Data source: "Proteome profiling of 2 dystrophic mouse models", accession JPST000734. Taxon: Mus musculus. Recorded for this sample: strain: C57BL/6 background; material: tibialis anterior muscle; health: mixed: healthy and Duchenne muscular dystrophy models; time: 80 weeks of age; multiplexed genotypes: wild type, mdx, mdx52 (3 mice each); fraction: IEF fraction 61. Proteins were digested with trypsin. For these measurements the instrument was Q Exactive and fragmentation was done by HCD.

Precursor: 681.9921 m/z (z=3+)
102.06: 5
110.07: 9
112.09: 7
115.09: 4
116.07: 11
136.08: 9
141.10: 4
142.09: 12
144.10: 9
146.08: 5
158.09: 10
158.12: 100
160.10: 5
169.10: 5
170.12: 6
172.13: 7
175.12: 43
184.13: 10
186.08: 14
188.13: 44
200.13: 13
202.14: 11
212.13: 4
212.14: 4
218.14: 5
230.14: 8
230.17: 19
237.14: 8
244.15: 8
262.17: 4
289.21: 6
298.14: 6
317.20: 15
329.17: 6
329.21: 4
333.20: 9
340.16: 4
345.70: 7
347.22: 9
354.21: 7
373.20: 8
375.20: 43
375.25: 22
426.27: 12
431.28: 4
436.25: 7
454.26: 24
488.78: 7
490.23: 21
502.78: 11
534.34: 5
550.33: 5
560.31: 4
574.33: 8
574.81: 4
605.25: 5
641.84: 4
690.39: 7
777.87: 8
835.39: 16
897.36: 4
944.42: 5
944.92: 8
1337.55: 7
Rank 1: (tmt)-SHPRPAEE(me)YEDDAER
Conf.: moderate, 80%
Next best: (tmt)-SHPRPAE(me)EYEDDAER - very weak, 5%; other - very weak, 15%
The doubt is over which residue is modified.
Taxon: Mus musculus | Observed mass: 2042.954 Da
Matched peaks (top candidate):
| m/z | ion |
|---|---|
| 102.06 | immonium E |
| 110.07 | immonium H |
| 112.09 | immonium R-NH3 |
| 136.08 | immonium Y |
| 158.09 | y1-NH3 |
| 175.12 | y1 |
| 230.17 | intact tag |
| 289.21 | a1 |
| 298.14 | int(PAE) |
| 317.20 | b1 |
| 345.70 | b4-NH3(2+) |
| 354.21 | b4(2+) |
| 375.20 | y3 |
| 426.27 | a2 |
| 436.25 | b2-H2O |
| 454.26 | b2 |
| 490.23 | y4 |
| 502.78 | b7(2+) |
| 605.25 | y5 |
| 690.39 | b4-NH3 |
| 777.87 | b11(2+) |
| 835.39 | b12(2+) |
| 897.36 | y7 |
| 1337.55 | y11 |